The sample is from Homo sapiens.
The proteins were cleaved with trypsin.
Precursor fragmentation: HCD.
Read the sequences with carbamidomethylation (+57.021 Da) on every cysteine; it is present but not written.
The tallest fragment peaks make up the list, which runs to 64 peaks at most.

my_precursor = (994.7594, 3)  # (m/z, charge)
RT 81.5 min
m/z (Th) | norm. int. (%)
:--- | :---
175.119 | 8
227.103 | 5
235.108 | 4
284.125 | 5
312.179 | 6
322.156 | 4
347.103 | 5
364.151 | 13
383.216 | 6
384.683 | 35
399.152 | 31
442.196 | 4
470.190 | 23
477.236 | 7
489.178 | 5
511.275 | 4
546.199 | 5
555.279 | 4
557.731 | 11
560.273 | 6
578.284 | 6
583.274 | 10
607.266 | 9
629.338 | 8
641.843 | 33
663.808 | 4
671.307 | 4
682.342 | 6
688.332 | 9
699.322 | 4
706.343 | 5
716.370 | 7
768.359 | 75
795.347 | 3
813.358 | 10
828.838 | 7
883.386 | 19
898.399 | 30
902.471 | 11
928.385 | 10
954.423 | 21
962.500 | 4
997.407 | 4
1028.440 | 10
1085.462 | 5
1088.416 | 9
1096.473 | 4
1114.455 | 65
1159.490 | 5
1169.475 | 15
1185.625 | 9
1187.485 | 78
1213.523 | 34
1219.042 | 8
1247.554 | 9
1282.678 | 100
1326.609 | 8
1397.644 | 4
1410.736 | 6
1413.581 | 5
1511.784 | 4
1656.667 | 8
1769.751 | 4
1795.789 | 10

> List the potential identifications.
1. SPGSCGPGLDCVPEGDALVCADPCQAHR (prob. 98%)

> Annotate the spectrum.
175.119 y(1)+, 312.179 y(2)+, 383.216 y(3)+, 511.275 y(4)+, 671.307 y(5)+, 768.359 y(6)+, 384.683 y(6)++, 883.386 y(7)+, 442.196 y(7)++, 954.423 y(8)+, 1114.455 y(9)+, 557.731 y(9)++, 1213.523 y(10)+, 607.266 y(10)++, 1326.609 y(11)+, 663.808 y(11)++, 1397.644 y(12)+, 699.322 y(12)++, 1795.789 y(16)+, 898.399 y(16)++, 1085.462 y(19)++, 1219.042 y(22)++, 1247.554 y(23)++, 489.178 b(5)+, 546.199 b(6)+, 813.358 b(9)+, 928.385 b(10)+, 1088.416 b(11)+, 1187.485 b(12)+, 1413.581 b(14)+, 1656.667 b(17)+, 1769.751 b(18)+, 795.347 b(9)-H2O+, 1169.475 b(12)-H2O+, 1159.490 a(12)+, 227.103 internal-PE, 284.125 internal-PEG, 347.103 internal-CAD, 399.152 internal-PEGD, 470.190 internal-PEGDA, 583.274 internal-PEGDAL

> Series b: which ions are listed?
b5, b6, b9, b10, b11, b12, b14, b17 and b18.

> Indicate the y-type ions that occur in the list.
y1, y2, y3, y4, y5, y6, y7, y8, y9, y10, y11, y12, y16, y19, y22 and y23.